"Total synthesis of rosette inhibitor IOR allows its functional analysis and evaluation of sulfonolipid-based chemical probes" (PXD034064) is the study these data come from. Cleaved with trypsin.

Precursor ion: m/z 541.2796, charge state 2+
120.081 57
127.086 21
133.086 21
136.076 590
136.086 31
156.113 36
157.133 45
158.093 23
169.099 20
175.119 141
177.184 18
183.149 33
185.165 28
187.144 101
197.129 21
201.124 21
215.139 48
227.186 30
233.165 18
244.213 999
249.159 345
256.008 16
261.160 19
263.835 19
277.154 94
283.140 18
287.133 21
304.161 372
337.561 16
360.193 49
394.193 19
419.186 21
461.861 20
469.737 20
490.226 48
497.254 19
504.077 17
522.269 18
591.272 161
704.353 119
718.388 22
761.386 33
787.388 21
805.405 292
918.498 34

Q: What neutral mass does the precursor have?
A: 1080.545 Da. Working: subtract the proton mass 1.00728 from the m/z, then multiply by 2.

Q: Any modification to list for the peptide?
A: No, there is none to report.

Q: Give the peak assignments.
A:
y1	175.119
y2	304.161
y3	419.186
y4	490.226
y5	591.272
y6	704.353
y7	805.405
y8	918.498
b2	277.154
y1-NH3	158.093
y2-NH3	287.133
y7-H2O	787.388
b3-H2O	360.193
a2	249.159
LT-CO internal	187.144
LT-H2O internal	197.129
LT internal	215.139
immonium Y	136.076

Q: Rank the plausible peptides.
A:
* YLTLTADER: 0.99

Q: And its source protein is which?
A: protein-tyrosine-phosphatase (PTSG_01317, F2TZZ9, Salpingoeca rosetta), residues 357 to 365.